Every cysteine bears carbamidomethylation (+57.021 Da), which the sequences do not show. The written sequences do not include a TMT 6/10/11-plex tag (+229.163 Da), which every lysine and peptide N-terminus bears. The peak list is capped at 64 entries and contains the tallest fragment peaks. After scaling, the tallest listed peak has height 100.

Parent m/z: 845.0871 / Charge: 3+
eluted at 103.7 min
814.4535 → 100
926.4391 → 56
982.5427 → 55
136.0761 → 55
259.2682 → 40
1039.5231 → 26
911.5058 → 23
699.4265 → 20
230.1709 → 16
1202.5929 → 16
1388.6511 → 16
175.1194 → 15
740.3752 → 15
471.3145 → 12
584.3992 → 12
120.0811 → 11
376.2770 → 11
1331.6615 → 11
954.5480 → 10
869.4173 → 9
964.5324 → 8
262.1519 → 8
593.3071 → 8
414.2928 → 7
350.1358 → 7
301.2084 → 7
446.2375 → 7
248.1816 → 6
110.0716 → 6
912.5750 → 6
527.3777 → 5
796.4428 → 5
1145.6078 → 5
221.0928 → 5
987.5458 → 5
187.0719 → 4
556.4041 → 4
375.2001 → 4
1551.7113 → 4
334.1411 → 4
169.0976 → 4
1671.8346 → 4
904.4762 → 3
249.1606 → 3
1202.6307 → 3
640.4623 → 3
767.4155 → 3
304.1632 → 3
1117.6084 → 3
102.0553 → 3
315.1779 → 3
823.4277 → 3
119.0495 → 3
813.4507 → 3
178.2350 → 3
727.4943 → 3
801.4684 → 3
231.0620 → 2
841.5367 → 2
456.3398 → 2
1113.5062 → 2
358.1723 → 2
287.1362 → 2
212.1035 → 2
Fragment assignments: immonium E 102.0553; immonium F 120.0811; immonium Y 136.0761; internal PA 169.0976; y1 175.1194; internal GE 187.0719; internal YG 221.0928; intact tag 230.1709; internal DD 231.0620; y2-NH3 287.1362; b1 301.2084; y2 304.1632; internal GEF 334.1411; internal YGE 350.1358; y3-NH3 358.1723; y3 375.2001; b2 414.2928; y4 446.2375; b3 471.3145; a4 556.4041; b4 584.3992; y5 593.3071; b5 699.4265; y6 740.3752; b6-H2O 796.4428; b6 814.4535; y7 869.4173; b7 911.5058; y8 926.4391; a8 954.5480; b8-H2O 964.5324; b8 982.5427; y9 1039.5231; a9 1117.6084; b9 1145.6078; y10 1202.5929; b10 1202.6307; b11 1331.6615; y12 1388.6511; y13 1551.7113
Top candidate: ALGIDDPAYGEYLGEFFAAER
Confidence: very strong
PTMs: only the fixed ones
Calculated mass: 2532.2376 Da
Error: +0.8 ppm
Intensity explained: 81%
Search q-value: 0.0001
From protein: Phosphoserine phosphatase (serB, P94512)
Residues: 106-126
Order taken from the database: none

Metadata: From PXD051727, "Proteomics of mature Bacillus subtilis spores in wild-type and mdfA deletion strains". Sample source (organism): Bacillus subtilis PY79. Conditions of this sample: strain: PY79; material: mature spores; extract: high pH reversed-phase peptide fraction; fraction: 4. Digestion: trypsin. Source instrument: Orbitrap Fusion.